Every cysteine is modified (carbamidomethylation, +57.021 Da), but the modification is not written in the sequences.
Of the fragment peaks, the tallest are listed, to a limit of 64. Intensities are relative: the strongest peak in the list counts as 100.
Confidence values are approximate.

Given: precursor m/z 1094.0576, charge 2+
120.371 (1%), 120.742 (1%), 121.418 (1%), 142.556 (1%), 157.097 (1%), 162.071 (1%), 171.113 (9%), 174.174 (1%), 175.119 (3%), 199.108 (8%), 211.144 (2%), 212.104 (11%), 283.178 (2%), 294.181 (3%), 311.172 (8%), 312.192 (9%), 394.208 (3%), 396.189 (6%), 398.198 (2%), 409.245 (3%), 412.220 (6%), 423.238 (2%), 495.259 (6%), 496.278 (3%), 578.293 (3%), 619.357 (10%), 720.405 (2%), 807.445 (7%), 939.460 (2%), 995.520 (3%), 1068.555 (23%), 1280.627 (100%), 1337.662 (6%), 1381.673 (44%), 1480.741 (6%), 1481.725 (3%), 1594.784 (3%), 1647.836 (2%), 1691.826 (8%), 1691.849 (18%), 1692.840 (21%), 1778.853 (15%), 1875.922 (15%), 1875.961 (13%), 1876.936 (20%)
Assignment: TPLPSPNVTPDNFSTPVFTR (99%)
Monoisotopic mass: 2186.1008 Da
Mass error: -0.1 ppm
Source protein: Cell division cycle protein 23 homolog (LOC113493206, A0A7E5VF08)
Taxon: Trichoplusia ni
Precursor neutral mass: 2186.101 Da
Interpreted peaks:
120.371 (1%) = ?, 120.742 (1%) = ?, 121.418 (1%) = ?, 142.556 (1%) = ?, 157.097 (1%) = ?, 162.071 (1%) = ?, 171.113 (9%) = a2, 174.174 (1%) = ?, 175.119 (3%) = y1, 199.108 (8%) = b2, 211.144 (2%) = internal-PL, 212.104 (11%) = internal-PN, 283.178 (2%) = ?, 294.181 (3%) = b3-H2O, 311.172 (8%) = internal-PNV, 312.192 (9%) = b3, 394.208 (3%) = ?, 396.189 (6%) = internal-PSPN, 398.198 (2%) = ?, 409.245 (3%) = b4, 412.220 (6%) = internal-PNVT, 423.238 (2%) = y3, 495.259 (6%) = internal-PSPNV, 496.278 (3%) = b5, 578.293 (3%) = ?, 619.357 (10%) = y5, 720.405 (2%) = y6, 807.445 (7%) = y7, 939.460 (2%) = ?, 995.520 (3%) = ?, 1068.555 (23%) = y9, 1280.627 (100%) = y11, 1337.662 (6%) = ?, 1381.673 (44%) = y12, 1480.741 (6%) = y13, 1481.725 (3%) = ?, 1594.784 (3%) = y14, 1647.836 (2%) = ?, 1691.826 (8%) = ?, 1691.849 (18%) = y15, 1692.840 (21%) = y15 M+1, 1778.853 (15%) = y16, 1875.922 (15%) = y17, 1875.961 (13%) = ?, 1876.936 (20%) = y17 M+1

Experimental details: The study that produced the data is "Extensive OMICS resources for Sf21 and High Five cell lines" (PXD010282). Organisms in this study: Spodoptera frugiperda and Trichoplusia ni. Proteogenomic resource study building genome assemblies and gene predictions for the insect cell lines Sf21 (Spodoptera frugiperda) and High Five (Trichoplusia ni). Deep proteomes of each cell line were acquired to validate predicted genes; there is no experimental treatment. Sample details: strain: High Five; material: cells; extract: tryptic peptides, high pH reversed-phase prefractionated; method: MaxQuant Andromeda peak list, HCD FTMS. The peptides result from digestion with trypsin. Processing: isotope clusters collapsed and converted to charge 1; other peaks left as measured.